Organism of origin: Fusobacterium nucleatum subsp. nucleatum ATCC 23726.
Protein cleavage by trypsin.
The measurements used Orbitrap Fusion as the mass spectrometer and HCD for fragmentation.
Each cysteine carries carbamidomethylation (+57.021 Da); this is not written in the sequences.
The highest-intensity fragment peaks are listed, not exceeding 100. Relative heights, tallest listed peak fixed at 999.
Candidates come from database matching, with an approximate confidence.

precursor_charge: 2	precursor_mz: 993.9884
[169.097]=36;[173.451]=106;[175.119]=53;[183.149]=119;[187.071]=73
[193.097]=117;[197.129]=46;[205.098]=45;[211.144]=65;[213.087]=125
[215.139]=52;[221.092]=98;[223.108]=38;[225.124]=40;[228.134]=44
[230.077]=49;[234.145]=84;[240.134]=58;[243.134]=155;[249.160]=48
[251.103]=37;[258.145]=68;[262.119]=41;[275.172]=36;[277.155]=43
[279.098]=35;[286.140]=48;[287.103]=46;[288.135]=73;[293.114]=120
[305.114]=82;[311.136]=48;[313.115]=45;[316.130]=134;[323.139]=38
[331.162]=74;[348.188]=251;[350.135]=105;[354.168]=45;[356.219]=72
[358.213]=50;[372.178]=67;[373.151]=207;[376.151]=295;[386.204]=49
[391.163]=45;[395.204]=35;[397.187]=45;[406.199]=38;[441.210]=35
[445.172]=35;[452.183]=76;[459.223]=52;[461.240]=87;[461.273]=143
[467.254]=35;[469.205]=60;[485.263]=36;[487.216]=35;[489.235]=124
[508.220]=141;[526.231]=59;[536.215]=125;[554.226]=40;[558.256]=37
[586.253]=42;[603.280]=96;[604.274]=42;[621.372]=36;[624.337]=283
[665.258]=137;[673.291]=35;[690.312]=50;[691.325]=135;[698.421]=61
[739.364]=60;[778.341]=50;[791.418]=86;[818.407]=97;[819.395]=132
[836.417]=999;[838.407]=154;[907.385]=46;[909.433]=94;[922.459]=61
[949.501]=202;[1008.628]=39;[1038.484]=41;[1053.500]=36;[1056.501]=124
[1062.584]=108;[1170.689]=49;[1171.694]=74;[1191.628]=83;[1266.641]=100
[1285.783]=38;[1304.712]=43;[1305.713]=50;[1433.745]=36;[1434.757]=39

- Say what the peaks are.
  m/z 234.145: y2
m/z 348.188: y3
m/z 461.273: y4
m/z 624.337: y5
m/z 739.364: y6
m/z 836.417: y7
m/z 949.501: y8
m/z 1062.584: y9
m/z 1191.628: y10
m/z 1304.712: y11
m/z 1433.745: y12
m/z 187.071: b2
m/z 391.163: b4
m/z 554.226: b5
m/z 1038.484: b9
m/z 331.162: y3-NH3
m/z 818.407: y7-H2O
m/z 819.395: y7-NH3
m/z 316.130: b3-H2O
m/z 373.151: b4-H2O
m/z 536.215: b5-H2O
m/z 665.258: b6-H2O
m/z 778.341: b7-H2O
m/z 907.385: b8-H2O
m/z 526.231: a5
m/z 183.149: internal-IP-CO
m/z 193.097: internal-GY-CO
m/z 205.098: internal-GF
m/z 211.144: internal-IP
m/z 213.087: internal-PD
m/z 215.139: internal-EL-CO
m/z 221.092: internal-GY
m/z 225.124: internal-EL-H2O
m/z 228.134: internal-LN
m/z 243.134: internal-EL
m/z 249.160: internal-YL-CO
m/z 251.103: internal-DY-CO
m/z 262.119: internal-GFG
m/z 277.155: internal-YL
m/z 279.098: internal-DY
m/z 293.114: internal-YE
m/z 350.135: internal-GYE
m/z 354.168: internal-ELE-H2O
m/z 356.219: internal-LEL
m/z 372.178: internal-ELE
m/z 376.151: internal-PDY
m/z 406.199: internal-YEL
m/z 485.263: internal-ELEL
m/z 489.235: internal-IPDY
m/z 603.280: internal-PDYLN
m/z 690.312: internal-PDYLNS
m/z 1305.713: y11 M+1
m/z 1434.757: y12 M+1

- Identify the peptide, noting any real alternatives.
  1) EGFGYELELIPDYLNSK: 99%

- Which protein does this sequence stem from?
  4-phosphoerythronate dehydrogenase (pdxB, D5RE86), residues 23 to 39.